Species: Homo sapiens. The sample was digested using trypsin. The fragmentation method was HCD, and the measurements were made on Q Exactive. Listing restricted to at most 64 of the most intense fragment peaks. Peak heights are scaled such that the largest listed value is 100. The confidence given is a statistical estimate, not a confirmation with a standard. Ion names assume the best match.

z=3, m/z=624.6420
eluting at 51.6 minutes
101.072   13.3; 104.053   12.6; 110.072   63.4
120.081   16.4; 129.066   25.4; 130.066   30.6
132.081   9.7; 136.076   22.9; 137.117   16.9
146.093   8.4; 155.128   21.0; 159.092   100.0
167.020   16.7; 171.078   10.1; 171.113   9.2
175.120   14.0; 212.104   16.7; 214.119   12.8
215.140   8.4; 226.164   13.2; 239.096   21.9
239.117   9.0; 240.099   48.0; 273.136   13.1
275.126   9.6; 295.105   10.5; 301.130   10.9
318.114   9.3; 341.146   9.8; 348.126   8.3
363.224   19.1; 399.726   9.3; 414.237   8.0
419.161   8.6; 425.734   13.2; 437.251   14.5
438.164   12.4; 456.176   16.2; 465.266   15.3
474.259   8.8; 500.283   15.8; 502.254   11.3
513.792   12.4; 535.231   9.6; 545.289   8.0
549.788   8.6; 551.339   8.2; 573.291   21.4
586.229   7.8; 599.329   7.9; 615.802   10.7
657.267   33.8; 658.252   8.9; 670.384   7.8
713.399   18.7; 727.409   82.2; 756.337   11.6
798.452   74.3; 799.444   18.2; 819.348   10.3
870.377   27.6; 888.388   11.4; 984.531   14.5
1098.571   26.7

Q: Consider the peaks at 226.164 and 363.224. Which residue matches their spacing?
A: The two peaks differ by 137.060; this matches histidine (H), residue mass 137.059.

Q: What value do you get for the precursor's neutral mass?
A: Result 1870.904 Da; calc: (m/z − 1.00728) × 3.

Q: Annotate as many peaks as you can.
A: a1 101.07, imm(M) 104.05, imm(H) 110.07, int AG 129.07, y1-H2O 137.12, y1 155.13, imm(W) 159.09, int AV 171.11, int VN 214.12, y2 226.16, b2-H2O 239.12, b2-NH3 240.10, int NW-CO 273.14, int HH 275.13, int NW 301.13, int DMA 318.11, b3-NH3 341.15, int TDM 348.13, y3 363.22, y8 2+ 399.73, int TDMA 419.16, b4-NH3 456.18, y4 500.28, y10 2+ 549.79, b5-H2O 586.23, y11 2+ 599.33, b6-H2O 657.27, b6-NH3 658.25, y6 670.38, y7 727.41, b7-H2O 756.34, y8 798.45, b8-H2O 870.38, b8 888.39, y9 984.53, y10 1098.57

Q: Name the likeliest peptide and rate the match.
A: QQTDMAVNWAGGLHHAK[Label:13C(6)15N(2)] (99%)

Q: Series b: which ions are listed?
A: b8.

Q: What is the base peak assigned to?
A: The signal at m/z 159.092 corresponds to imm(W), namely the immonium ion of tryptophan.